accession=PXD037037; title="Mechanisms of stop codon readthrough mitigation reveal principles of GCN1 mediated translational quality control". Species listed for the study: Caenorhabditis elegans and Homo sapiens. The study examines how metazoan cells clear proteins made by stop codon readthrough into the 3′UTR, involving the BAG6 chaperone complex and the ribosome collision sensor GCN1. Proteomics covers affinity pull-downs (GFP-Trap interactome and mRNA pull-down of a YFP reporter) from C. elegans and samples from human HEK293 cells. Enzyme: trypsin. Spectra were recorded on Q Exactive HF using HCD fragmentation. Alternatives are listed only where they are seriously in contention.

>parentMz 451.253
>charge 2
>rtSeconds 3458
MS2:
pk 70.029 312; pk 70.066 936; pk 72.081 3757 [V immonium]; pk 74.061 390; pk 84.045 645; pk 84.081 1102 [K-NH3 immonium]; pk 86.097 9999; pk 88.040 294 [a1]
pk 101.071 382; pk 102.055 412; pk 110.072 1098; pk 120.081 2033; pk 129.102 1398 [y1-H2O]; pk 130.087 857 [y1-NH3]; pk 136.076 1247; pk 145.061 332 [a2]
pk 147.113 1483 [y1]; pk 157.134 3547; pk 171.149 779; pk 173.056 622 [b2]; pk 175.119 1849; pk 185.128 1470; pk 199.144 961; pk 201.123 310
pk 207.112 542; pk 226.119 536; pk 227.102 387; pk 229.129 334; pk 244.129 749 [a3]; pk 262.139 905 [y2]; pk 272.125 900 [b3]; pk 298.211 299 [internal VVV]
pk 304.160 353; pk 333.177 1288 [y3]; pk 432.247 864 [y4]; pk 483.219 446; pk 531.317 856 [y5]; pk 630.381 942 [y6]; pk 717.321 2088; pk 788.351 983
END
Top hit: N(+0.98)GVVVVADK (0.98)
Molecular formula: C39H68N10O14 | Calculated monoisotopic mass: 900.4916 Da | Bonds covered: 7 of 8 | Taxon: Caenorhabditis elegans | Measured neutral mass: 900.491 Da | Order not fixed by the main ion series: N1-G2